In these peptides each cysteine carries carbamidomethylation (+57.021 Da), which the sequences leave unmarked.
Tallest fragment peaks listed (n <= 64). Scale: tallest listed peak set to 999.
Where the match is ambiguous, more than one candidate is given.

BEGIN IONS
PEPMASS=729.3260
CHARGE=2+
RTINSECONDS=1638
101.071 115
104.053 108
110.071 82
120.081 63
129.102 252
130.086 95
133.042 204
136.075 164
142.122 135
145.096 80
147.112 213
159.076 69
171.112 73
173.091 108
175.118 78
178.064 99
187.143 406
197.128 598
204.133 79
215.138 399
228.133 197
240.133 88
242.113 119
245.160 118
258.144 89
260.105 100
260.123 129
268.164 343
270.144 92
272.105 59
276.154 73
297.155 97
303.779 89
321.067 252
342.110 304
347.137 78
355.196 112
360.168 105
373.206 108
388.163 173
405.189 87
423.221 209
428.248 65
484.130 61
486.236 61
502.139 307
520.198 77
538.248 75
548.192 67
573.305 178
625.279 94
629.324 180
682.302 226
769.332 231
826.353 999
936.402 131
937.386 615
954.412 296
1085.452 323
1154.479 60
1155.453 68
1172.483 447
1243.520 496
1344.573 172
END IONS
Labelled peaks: 147.112 = y1 +K | 276.154 = y2 +E | 423.221 = y3 +F | 538.248 = y4 +D | 625.279 = y5 +S | 682.302 = y6 +G | 769.332 = y7 +S | 826.353 = y8 +G | 954.412 = y9 +Q | 1085.452 = y10 +M | 1172.483 = y11 +S | 1243.520 = y12 +A | 1344.573 = y13 +T | 215.138 = b2 +IT | 373.206 = b4 +AS | 129.102 = y1-18 | 130.086 = y1-17 | 258.144 = y2-18 | 936.402 = y9-18 | 937.386 = y9-17 | 1154.479 = y11-18 | 1155.453 = y11-17 | 197.128 = b2-18 | 268.164 = b3-18 | 355.196 = b4-18 | 486.236 = b5-18 | 187.143 = a2 | 145.096 = int(TA-28) | 159.076 = int(AS) | 173.091 = int(TA) | 242.113 = int(TAS-18) | 260.105 = int(MQ) | 260.123 = int(TAS) | 347.137 = int(SMQ) | 101.071 = Q immonium | 104.053 = M immonium | 120.081 = F immonium
Ranking:
1) ITASMQGSGSDFEK | 0.90
PTMs: none | Precursor error: -8.9 ppm | Share of listed intensity explained: 70% | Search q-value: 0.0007 | Neutral mass: 1456.637 Da | Order taken from the database: none

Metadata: The biological material was derived from Actinia fragacea. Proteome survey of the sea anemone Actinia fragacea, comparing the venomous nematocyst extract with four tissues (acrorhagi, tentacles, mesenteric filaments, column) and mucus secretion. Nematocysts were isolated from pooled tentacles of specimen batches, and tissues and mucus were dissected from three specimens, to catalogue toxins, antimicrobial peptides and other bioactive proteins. Experimental condition: extract: SDT buffer protein extract, trypsin digest. Proteolysis: trypsin. Data were collected with HCD fragmentation on Q Exactive HF.